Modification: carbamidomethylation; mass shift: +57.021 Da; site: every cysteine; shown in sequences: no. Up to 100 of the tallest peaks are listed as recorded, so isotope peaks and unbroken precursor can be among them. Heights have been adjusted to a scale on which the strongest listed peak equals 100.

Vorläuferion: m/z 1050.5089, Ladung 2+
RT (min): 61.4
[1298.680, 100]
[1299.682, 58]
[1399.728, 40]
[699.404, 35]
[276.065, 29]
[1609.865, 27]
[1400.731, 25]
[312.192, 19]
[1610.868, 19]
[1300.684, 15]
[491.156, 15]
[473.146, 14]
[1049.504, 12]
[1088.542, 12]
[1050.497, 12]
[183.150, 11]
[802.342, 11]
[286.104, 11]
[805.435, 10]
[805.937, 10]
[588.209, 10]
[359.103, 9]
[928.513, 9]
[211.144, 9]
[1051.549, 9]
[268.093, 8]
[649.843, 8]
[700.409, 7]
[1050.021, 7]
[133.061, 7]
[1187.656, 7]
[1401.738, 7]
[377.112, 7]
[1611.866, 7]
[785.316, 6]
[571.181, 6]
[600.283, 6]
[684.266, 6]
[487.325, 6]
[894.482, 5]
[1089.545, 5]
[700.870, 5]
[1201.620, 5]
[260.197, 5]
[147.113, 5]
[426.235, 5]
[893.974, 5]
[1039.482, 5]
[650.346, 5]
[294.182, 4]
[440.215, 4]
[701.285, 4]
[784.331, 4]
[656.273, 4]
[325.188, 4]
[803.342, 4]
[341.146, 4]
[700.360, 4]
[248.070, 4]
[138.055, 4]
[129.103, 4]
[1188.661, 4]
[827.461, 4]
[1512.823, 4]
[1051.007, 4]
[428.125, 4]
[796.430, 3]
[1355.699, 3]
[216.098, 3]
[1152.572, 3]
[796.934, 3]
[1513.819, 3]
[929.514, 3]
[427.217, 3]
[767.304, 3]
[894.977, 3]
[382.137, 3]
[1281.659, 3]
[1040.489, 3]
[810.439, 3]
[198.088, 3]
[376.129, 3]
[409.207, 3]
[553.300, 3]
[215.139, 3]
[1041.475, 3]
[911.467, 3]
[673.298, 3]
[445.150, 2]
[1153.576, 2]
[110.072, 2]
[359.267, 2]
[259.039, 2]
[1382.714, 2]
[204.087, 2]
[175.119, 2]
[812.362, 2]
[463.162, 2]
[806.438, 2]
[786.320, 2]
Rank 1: DCTNPITPLCTQPDQVIK (confident)
PTMs: only the fixed ones
Monoisotopic mass: 2099.0027 Da
Error: +0.2 ppm
Cleavages seen: 15 of 17
Protein: WD repeat-containing protein 48 (WDR48, Q8TAF3)
Precursor neutral mass: 2099.003 Da
Order taken from the database: D1-C2, P13-D14
Fragment matches: y1-H2O at 129.103; y1 at 147.113; internal-PI-CO at 183.150; internal-TN-H2O at 198.088; internal-PI at 211.144; internal-IT at 215.139; internal-TN at 216.098; a2 at 248.070; y2 at 260.197; b2 at 276.065; internal-PIT-H2O at 294.182; internal-PIT at 312.192; internal-NPI at 325.188; internal-QPD at 341.146; b3-H2O at 359.103; y3 at 359.267; internal-CTN at 376.129; b3 at 377.112; internal-TNPI at 426.235; internal-PDQV at 440.215; a4 at 463.162; b4-H2O at 473.146; y4 at 487.325; b4 at 491.156; internal-PDQVI at 553.300; b5-NH3 at 571.181; b5 at 588.209; internal-PLCTQ at 600.283; y11++ at 649.843; y11++ M+1 at 650.346; b6-NH3 at 684.266; y6 at 699.404; y6 M+1 at 700.409; b7-H2O at 784.331; b7-NH3 at 785.316; b7-NH3 M+1 at 786.320; y14-H2O++ at 796.430; y14-H2O++ M+1 at 796.934; b7 at 802.342; b7 M+1 at 803.342; y14++ at 805.435; y14++ M+1 at 805.937; y14++ M+2 at 806.438; y7-NH3 at 810.439; y7 at 827.461; y8 at 928.513; y8 M+1 at 929.514; y9 at 1088.542; y9 M+1 at 1089.545; y10 at 1201.620; y11-NH3 at 1281.659; y11 at 1298.680; y11 M+1 at 1299.682; y11 M+2 at 1300.684; y12 at 1399.728; y12 M+1 at 1400.731; y12 M+2 at 1401.738; y13 at 1512.823; y13 M+1 at 1513.819; y14 at 1609.865; y14 M+1 at 1610.868; y14 M+2 at 1611.866

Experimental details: organism=Homo sapiens. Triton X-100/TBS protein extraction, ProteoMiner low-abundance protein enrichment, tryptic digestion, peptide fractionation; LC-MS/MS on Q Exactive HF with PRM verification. Sample conditions: material: bladder tissue; method: LC-MS/MS, Q Exactive HF. MS/MS fragmentation: HCD.